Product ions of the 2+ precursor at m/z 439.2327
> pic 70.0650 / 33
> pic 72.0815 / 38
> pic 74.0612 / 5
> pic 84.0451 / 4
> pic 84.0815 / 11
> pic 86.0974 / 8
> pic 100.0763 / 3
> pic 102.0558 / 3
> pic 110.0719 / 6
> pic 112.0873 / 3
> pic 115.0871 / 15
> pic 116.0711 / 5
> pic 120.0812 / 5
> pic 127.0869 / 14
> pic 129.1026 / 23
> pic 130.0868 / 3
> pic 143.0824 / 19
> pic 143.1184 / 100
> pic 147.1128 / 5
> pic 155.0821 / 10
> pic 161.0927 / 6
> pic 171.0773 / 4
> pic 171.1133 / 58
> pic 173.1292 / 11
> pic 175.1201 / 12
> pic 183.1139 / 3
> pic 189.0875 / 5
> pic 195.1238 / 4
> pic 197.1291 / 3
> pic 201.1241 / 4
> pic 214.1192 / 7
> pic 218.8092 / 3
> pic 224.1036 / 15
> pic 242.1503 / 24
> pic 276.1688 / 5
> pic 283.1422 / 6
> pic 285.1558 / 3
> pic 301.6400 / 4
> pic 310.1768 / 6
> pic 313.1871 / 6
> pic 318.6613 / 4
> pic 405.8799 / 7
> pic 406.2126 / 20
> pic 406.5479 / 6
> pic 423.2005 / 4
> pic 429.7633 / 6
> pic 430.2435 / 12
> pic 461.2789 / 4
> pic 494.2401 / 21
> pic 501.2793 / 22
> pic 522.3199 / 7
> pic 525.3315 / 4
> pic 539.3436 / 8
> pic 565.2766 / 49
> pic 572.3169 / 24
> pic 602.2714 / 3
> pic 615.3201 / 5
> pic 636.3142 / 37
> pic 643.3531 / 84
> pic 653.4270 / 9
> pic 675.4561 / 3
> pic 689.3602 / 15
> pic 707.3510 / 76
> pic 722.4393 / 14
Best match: AVAAAAM[+15.9949]TR [99%]
Mods: oxidation on M7; Calculated mass: 876.4487 Da; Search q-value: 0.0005; Protein: Transmembrane protein 179B (TMEM179B, Q7Z7N9); Position in protein: 22-30; Observed mass: 876.451 Da
Fragment assignments: 143.1184: a2, 643.3531: y7-CH4SO, 707.3510: y7, 171.1133: b2, 565.2766: y5, 72.0815: imm. V, 636.3142: y6, 242.1503: b3, 572.3169: y6-CH4SO, 501.2793: y5-CH4SO, 494.2401: y4, 143.0824: int(AA), 115.0871: int(AA-CO), 175.1201: y1, 430.2435: y4-CH4SO, 214.1192: int(AAA), 313.1871: b4, 283.1422: y5^2, 74.0612: imm. T, 276.1688: y2, 318.6613: y6^2, 423.2005: y3, 285.1558: int(AAAA), 112.0873: imm. R-NH3

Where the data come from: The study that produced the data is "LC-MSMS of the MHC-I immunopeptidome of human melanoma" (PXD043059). The sample analysed here came from Homo sapiens. Experimental condition: extract: MHC class I immunoprecipitated peptides. Undigested sample; no protease applied. MS/MS acquired on orbitrap.